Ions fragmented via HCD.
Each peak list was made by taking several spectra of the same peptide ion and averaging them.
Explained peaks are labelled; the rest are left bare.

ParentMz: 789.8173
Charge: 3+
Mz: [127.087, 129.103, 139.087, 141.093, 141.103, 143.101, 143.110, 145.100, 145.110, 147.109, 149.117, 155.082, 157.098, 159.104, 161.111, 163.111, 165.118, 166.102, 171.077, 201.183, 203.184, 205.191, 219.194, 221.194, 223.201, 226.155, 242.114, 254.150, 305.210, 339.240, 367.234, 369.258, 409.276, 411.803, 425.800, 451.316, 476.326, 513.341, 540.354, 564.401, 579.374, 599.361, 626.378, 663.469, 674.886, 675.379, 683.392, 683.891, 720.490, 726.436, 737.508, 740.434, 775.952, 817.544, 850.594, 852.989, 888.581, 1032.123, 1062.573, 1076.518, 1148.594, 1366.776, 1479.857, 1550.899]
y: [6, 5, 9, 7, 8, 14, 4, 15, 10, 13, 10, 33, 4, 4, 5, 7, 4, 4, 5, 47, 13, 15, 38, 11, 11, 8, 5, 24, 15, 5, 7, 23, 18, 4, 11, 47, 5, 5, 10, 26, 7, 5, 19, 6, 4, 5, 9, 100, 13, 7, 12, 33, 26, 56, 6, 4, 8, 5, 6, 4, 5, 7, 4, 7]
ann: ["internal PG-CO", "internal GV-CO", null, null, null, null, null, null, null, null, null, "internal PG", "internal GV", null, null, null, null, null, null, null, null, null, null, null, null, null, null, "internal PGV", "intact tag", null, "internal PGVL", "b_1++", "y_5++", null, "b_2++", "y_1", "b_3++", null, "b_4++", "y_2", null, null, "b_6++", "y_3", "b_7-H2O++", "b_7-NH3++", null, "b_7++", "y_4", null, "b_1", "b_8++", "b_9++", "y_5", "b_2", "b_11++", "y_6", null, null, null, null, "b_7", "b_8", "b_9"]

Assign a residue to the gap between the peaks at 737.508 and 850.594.
They sit 113.086 apart, and that matches leucine or isoleucine (L/I) (residue mass 113.084).

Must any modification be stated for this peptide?
Affirmative: an iTRAQ 8-plex tag on the N-terminus, an iTRAQ 8-plex tag on K1 and an iTRAQ 8-plex tag on K14.

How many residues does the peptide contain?
14 residues.

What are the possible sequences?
{"[+304.2054]-K[+304.2054]ITQGDDLAPGVLK[+304.2054]": "99%"}

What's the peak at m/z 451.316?
That's y_1 at m/z 451.316, in other words the last residue (K), charge 1+.

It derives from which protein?
DNA-directed RNA polymerase subunit beta (rpoB, P0A8V2), residues 1035 to 1048.

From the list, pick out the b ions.
b1, b2, b3, b4, b6, b7, b8, b9 and b11.

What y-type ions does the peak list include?
y1, y2, y3, y4, y5 and y6.